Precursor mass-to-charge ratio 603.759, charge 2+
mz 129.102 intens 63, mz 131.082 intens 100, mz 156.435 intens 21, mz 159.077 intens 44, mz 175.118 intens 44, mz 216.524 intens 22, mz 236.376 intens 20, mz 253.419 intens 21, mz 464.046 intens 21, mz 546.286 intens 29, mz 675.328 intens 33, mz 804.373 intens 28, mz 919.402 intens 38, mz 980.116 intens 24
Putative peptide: SAEDEEELER
Assignment confidence: near certain, 99%
Modifications: none
Elemental formula: C47H75N13O24
Theoretical neutral mass: 1205.5048 Da
Intensity explained: 62%
Observed mass: 1205.503 Da
Order not fixed by the main ion series: S1-A2, E7-E9
Assignments: 131.082 is a(2) | 159.077 is b(2) | 175.118 is y(1) | 546.286 is y(4) | 675.328 is y(5) | 804.373 is y(6) | 919.402 is y(7)

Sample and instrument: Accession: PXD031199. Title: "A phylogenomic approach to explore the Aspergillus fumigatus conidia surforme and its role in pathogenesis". Conditions of this sample: material: conidial surface peptides (trypsin shaving); medium: potato dextrose agar. Proteolysis was carried out with trypsin. Acquisition instrument: Q Exactive HF.